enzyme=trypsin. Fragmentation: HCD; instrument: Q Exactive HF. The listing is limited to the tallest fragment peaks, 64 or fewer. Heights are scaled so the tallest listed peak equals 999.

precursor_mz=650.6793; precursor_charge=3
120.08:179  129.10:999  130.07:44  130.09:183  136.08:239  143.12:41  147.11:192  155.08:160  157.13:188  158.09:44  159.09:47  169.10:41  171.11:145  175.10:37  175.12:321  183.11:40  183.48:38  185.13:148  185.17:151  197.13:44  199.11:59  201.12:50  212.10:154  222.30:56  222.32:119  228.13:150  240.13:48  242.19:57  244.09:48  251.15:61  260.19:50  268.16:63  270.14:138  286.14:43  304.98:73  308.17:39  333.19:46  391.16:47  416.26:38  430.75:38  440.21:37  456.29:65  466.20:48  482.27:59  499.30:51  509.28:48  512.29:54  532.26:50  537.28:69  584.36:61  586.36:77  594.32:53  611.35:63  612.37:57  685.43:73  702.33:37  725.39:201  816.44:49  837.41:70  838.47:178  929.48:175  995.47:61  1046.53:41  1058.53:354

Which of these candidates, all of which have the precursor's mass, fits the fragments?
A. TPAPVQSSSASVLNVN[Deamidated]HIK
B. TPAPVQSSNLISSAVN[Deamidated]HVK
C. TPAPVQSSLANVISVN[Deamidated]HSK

Answer: A (TPAPVQSSSASVLNVN[Deamidated]HIK).

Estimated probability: 95%
Annotated peaks: y1-H2O = 129.10; y6 = 725.39; y1 = 147.11; y1-NH3 = 130.09; y7 = 838.47; a2 = 171.11; b3 = 270.14; b9-H2O = 837.41; int APV = 268.16; y5 = 611.35; b11-H2O = 995.47; b2 = 199.11; y2-H2O = 242.19; y4 = 512.29; b6 = 594.32; y2 = 260.19; int NVN[Deamidated]H = 466.20